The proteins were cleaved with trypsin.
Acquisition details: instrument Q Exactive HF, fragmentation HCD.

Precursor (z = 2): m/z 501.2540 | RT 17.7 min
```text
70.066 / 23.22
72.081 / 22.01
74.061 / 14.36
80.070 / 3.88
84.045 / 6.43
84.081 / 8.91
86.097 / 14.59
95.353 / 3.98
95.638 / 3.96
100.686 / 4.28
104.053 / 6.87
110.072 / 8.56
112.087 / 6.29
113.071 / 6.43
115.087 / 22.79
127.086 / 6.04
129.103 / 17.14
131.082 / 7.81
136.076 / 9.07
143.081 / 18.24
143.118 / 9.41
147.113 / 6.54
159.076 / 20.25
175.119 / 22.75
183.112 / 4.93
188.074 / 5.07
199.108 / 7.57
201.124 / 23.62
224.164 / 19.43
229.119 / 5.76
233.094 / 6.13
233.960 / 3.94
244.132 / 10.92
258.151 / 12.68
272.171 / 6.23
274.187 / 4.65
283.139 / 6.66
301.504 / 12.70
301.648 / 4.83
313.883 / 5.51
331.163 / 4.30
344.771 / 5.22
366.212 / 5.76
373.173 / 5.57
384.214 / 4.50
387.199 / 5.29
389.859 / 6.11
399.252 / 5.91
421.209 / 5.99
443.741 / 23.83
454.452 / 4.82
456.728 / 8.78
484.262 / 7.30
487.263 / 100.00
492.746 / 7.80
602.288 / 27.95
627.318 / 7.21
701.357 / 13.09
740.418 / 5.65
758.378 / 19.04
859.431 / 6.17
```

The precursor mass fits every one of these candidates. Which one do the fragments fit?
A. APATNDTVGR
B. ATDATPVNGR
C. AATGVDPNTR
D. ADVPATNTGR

AATGVDPNTR, candidate C. b and y ions with a match: 2 for A, 1 for B, 9 for C and 1 for D.

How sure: firm
Assigned peaks: 487.26 y4, 602.29 y5, 70.07 immonium P, 115.09 a2, 175.12 y1, 72.08 immonium V, 159.08 int TG, 758.38 y7, 143.08 b2, 74.06 immonium T, 701.36 y6, 244.13 b3, 456.73 y9-H2O^2, 131.08 int TG-CO, 492.75 precursor-NH3^2, 283.14 b4-H2O, 112.09 immonium R-NH3, 859.43 y8, 421.21 y8-H2O^2, 373.17 int TGVD, 301.65 y5^2